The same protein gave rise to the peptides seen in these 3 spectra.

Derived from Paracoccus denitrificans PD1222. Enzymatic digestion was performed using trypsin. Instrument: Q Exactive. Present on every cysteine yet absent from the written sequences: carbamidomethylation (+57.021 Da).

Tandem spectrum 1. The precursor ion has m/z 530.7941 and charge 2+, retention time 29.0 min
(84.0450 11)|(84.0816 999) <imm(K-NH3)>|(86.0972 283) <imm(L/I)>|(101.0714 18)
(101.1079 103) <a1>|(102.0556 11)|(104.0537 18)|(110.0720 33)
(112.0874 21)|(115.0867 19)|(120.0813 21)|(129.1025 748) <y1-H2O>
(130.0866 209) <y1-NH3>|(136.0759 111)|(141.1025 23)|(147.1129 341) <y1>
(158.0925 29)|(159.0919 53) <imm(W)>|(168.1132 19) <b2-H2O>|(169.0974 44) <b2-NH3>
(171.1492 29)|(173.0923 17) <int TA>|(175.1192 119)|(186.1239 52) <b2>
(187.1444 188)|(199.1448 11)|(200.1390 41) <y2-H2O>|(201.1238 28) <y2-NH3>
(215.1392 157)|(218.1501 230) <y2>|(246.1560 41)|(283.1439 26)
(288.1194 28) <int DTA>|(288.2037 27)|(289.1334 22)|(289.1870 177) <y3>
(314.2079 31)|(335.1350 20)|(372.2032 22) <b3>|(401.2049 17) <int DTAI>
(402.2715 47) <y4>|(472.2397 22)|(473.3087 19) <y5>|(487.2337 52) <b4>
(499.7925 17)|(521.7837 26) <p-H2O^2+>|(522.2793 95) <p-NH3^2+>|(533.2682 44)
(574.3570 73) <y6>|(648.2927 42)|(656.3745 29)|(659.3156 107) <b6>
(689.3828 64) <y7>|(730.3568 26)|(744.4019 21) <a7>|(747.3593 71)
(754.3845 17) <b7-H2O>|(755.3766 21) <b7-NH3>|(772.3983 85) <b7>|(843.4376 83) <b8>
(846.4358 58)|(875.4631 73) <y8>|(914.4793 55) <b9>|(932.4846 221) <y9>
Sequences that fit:
  KGWDTAIAAK, confident

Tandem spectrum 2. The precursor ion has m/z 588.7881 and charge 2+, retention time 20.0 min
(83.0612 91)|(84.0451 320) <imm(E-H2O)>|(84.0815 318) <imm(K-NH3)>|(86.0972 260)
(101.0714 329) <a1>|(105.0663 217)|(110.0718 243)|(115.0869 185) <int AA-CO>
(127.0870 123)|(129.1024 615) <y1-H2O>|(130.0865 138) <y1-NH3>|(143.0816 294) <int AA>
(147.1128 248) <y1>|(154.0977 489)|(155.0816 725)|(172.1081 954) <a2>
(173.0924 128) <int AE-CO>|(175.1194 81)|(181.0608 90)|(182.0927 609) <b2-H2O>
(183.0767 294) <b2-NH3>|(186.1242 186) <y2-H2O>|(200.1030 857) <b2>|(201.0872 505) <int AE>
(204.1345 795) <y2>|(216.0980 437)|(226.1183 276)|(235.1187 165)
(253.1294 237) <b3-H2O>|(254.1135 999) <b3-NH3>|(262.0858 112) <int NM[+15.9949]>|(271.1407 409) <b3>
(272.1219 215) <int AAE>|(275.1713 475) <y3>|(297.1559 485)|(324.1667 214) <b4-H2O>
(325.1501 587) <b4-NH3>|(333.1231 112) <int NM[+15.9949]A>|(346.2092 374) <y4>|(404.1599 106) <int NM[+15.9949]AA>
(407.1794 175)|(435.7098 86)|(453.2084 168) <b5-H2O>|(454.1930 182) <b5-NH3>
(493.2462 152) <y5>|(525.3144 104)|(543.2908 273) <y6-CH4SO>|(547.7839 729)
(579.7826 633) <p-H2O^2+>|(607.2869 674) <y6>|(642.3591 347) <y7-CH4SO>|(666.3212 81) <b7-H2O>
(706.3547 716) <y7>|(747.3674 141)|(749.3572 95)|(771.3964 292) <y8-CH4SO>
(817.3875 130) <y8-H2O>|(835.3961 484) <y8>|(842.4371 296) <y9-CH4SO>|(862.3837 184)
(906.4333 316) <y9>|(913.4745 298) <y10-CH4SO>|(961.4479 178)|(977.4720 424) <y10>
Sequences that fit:
  QAAAEVNM[+15.9949]AAGK, confident

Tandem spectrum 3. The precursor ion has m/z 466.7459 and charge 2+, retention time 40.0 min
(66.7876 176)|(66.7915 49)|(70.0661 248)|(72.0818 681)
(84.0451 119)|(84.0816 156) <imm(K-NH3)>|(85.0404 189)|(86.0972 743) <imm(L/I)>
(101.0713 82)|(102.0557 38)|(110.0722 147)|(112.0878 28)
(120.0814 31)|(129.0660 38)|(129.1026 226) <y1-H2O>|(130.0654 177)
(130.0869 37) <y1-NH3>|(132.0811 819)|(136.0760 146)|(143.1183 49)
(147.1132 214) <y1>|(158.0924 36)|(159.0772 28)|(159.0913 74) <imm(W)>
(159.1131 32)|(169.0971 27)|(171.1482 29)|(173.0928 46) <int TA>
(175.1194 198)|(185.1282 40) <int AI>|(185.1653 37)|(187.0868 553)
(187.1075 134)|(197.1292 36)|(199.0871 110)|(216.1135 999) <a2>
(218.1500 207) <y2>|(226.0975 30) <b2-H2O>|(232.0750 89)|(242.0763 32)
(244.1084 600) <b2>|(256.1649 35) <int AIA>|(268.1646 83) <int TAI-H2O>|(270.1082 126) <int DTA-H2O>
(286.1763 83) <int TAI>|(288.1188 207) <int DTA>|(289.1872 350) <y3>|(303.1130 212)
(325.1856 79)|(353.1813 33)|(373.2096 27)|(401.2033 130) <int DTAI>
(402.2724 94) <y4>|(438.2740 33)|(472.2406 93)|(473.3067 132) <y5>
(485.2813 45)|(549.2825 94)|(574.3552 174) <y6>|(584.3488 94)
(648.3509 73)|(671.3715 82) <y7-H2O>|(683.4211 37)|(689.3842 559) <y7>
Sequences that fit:
  GWDTAIAAK, confident

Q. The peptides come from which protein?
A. Fumarate hydratase class II (fumC, A1B3A9).

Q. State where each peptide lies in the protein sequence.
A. QAAAEVNMAAGK (54-65), KGWDTAIAAK (241-250), GWDTAIAAK (242-250).

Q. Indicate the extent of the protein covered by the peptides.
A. The sequence coverage is 22 of 465 residues, equal to 5%.